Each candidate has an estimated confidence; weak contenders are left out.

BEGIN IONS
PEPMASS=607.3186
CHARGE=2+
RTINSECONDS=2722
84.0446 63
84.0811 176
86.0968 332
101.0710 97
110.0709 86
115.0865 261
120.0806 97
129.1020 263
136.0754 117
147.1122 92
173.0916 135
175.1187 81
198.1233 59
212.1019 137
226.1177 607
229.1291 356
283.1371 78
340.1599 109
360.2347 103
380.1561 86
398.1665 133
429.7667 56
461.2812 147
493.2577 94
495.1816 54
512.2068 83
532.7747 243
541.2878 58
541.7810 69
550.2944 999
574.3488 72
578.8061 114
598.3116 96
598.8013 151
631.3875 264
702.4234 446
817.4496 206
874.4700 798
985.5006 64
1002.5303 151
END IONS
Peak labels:
84.0446	immonium Q-NH3
84.0811	immonium K-NH3
86.0968	immonium L/I
101.0710	immonium Q
129.1020	y1-H2O
147.1122	y1
198.1233	int(PQ-CO)
212.1019	b3
226.1177	int(PQ)
283.1371	int(GPQ)
340.1599	b4
360.2347	y3
380.1561	b5-NH3
398.1665	int(PQGD)
461.2812	y4
493.2577	y10-NH3++
495.1816	b6-NH3
512.2068	b6
541.2878	y11-H2O++
541.7810	y11-NH3++
550.2944	y11++
578.8061	y12++
598.3116	prec-H2O++
598.8013	prec-NH3++
631.3875	y6
702.4234	y7
817.4496	y8
874.4700	y9
985.5006	y10-NH3
1002.5303	y10
First choice: GGPQGDAGLTGRK
Estimated probability: 99%
Runners-up: nothing close
Modified residues: none
Molecular formula: C49H84N18O18
Theoretical neutral mass: 1212.6211 Da
Explained intensity: 80%
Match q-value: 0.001
Observed mass: 1212.623 Da

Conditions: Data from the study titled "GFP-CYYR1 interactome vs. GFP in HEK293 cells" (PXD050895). The sample comes from Homo sapiens. Recorded for this sample: strain: HEK293; material: cell lysate; extract: GFP-Trap affinity pull-down. Enzyme used for proteolysis: trypsin. Acquisition details: instrument Q Exactive HF-X, fragmentation HCD.